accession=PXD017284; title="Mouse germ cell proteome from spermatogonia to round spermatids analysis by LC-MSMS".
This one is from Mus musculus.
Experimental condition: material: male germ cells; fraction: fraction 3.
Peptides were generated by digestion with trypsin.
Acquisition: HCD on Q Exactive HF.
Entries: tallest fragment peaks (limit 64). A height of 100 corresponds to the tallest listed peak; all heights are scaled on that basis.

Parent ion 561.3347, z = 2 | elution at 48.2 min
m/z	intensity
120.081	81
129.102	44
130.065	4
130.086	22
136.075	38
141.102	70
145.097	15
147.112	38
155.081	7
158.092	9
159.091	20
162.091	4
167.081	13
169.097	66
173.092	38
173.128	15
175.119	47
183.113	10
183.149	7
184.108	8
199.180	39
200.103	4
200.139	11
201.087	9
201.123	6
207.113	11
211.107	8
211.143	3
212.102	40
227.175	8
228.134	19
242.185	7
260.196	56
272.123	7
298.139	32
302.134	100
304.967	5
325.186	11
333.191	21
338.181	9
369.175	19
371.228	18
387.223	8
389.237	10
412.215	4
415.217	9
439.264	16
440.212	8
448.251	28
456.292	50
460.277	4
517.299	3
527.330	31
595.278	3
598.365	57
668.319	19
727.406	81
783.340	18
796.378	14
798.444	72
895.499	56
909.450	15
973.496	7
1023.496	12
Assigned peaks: y1+ +R 175.12 | y4+ +PLA 456.29 | y5+ +A 527.33 | y6+ +A 598.37 | y7+ +E 727.41 | y8+ +A 798.44 | y9+ +P 895.50 | y9++ 448.25 | b2+ +LL 227.18 | y1-NH3+ 158.09 | y4-NH3+ 439.26 | a2+ 199.18 | internal AEA 272.12 | internal PAE 298.14 | internal PAEA 369.18 | internal PAEAA 440.21
Sequence: LLPAEAAPLAR, very strong
Formula: C51H88N14O14
Calculated monoisotopic mass: 1120.6604 Da
Mass error: -5.0 ppm
Matched intensity: 37%
Bonds covered: 7 of 10
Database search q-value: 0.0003
Organism: Mus musculus
Precursor neutral mass: 1120.655 Da
Order not shown by the fragments: P8-A10